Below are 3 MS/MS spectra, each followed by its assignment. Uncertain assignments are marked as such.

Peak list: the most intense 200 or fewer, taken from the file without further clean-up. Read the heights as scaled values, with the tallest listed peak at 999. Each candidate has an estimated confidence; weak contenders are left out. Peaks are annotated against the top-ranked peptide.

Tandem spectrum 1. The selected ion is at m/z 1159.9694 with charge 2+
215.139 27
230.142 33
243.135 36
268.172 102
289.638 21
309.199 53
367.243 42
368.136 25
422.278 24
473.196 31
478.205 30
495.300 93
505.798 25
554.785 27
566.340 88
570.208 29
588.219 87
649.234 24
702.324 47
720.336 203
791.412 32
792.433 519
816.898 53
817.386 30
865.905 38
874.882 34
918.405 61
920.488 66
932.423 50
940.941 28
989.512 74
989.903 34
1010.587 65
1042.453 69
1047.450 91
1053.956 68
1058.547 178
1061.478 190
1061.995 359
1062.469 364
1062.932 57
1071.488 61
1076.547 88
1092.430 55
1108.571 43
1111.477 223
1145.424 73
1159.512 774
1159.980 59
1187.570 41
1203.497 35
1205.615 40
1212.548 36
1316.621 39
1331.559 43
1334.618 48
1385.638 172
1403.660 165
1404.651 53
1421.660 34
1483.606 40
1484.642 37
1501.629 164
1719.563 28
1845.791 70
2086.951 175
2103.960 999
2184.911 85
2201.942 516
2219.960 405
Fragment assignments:
ion	m/z
y2	268.172
y3	367.243
y5	495.300
y6	566.340
y8	792.433
y9	920.488
b2	243.135
b4	473.196
b5	588.219
b6	720.336
b9	1145.424
y10-98	989.512
y11-98	1076.547
y13-98	1334.618
y14-98	1501.629
y15-98^2	817.386
y16-98^2	874.882
b5-18	570.208
b6-18	702.324
b8-98	918.405
b9-98	1047.450
a2	215.139
precursor^2	1159.980
Rank 1: LEDDDK[Label:2H(4)]S[Phospho]EESS[Phospho]QPEAGAVSR[Label:13C(6)]
Confidence in the match: moderate
Alternative assignments: LEDDDK[Label:2H(4)]S[Phospho]EES[Phospho]SQPEAGAVSR[Label:13C(6)] (very weak)
The doubt is over which residue is modified.

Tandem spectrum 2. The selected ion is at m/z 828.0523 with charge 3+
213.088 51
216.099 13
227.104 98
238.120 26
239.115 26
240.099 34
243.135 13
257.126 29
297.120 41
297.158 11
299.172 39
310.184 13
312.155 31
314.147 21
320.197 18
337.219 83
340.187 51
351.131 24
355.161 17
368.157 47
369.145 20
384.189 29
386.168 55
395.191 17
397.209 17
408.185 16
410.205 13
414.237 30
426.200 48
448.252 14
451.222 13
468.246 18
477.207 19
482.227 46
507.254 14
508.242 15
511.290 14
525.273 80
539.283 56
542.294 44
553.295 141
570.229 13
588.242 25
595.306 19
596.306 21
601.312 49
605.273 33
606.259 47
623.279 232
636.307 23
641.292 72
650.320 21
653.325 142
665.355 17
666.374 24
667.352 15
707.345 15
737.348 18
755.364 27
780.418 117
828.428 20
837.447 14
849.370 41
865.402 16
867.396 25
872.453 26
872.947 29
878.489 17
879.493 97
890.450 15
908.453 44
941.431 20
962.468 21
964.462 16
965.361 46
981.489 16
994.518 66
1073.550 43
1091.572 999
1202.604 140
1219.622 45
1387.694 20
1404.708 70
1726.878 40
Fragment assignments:
ion	m/z
y2	337.219
y4	553.295
y5	666.374
y6	780.418
y7	879.493
y8	994.518
y9	1091.572
y10	1219.622
y12	1404.708
y15^2	872.453
b2	216.099
b9	965.361
y2-17	320.197
y3-18	448.252
y9-18	1073.550
y10-17	1202.604
y10-18^2	601.312
y12-17	1387.694
y15-17	1726.878
b4-98	386.168
b7-98	641.292
b9-98	867.396
int. PD	213.088
int. PE	227.104
int. EL	243.135
int. QQ	257.126
int. LGQ	299.172
int. PDV	312.155
int. GQQ	314.147
int. PEL	340.187
int. PELG	397.209
int. VNIS	414.237
int. PDVN	426.200
int. PSAPE	482.227
int. PDVNI	539.283
int. PELGQQ	653.325
y15^2 M+1	872.947
Rank 1: QSST[Phospho]PSAPELGQQPDVNISEWK[Label:2H(4)]
Confidence in the match: weak
Alternative assignments: QSSTPS[Phospho]APELGQQPDVNISEWK[Label:2H(4)] (very weak); QSS[Phospho]TPSAPELGQQPDVNISEWK[Label:2H(4)] (very weak)
The doubt is over which residue is modified.

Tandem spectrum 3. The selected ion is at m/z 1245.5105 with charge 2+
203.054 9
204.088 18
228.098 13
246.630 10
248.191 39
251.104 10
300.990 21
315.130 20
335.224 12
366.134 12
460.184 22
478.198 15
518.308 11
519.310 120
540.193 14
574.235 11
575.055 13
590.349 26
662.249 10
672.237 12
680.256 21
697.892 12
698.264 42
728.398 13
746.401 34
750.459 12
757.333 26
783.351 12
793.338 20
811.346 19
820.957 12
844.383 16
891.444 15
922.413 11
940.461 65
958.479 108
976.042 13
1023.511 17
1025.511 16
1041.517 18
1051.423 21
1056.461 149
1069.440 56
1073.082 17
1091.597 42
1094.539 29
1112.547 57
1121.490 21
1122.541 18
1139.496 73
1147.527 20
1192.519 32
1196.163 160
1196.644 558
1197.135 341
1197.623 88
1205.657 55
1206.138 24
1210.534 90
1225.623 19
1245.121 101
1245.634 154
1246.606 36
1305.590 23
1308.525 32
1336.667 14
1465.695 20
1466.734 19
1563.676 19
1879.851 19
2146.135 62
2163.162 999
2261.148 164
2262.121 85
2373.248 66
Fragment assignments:
ion	m/z
y2	248.191
y3	335.224
y5	519.310
y6	590.349
y7	757.333
y8	844.383
y10	1056.461
y12	1308.525
b7	698.264
b8	811.346
b10	1069.440
y8-98	746.401
y10-98	958.479
y11-98	1139.496
y12-98	1210.534
b3-18	228.098
b4-18	315.130
b5-18	478.198
b7-18	680.256
b8-18	793.338
b10-18	1051.423
a8	783.351
Rank 1: SASSYSDIEEIAT[Phospho]PDSS[Phospho]APSSPK[Label:2H(4)]
Confidence in the match: moderate
Alternative assignments: SASSYSDIEEIAT[Phospho]PDS[Phospho]SAPSSPK[Label:2H(4)] (very weak)
The doubt is over which residue is modified.

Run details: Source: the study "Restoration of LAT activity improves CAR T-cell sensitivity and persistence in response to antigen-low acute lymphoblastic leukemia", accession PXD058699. Species of origin: Homo sapiens. Cleavage enzyme: trypsin. Instrument: Q Exactive HF-X. Peaks come from MaxQuant's processed lists, in which most multiply charged fragments are given as 1+.